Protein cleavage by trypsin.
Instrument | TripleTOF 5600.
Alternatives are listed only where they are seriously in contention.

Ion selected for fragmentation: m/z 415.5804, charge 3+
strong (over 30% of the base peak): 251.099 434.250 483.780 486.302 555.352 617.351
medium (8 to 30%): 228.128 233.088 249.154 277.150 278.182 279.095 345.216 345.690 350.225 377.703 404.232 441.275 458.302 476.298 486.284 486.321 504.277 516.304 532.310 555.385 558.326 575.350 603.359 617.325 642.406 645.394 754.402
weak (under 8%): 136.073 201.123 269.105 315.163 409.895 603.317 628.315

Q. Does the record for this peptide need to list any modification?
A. The answer is no.

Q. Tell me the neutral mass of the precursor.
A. 1243.719 Da, from (m/z − 1.00728) × 3.

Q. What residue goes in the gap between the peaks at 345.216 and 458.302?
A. The step is 113.086; leucine or isoleucine (L/I) has residue mass 113.084 and matches it.

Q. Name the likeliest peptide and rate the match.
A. YIVQVSPLGIR, secure

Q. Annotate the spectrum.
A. 555.352 y5 | 458.302 y4 | 603.359 b5 | 278.182 y5(2+) | 345.216 y3 | 249.154 a2 | 504.277 b4 | 277.150 b2 | 441.275 y4-NH3 | 575.350 a5 | 136.073 Imm-Y | 315.163 internal-QVS

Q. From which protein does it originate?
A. Cleavage and polyadenylation specificity factor subunit 1 (CPSF1, Q10570), residues 617 to 627.

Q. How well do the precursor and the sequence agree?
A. From the calculated m/z, 415.5836, an error of -7.6 ppm follows.

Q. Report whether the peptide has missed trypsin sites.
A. None.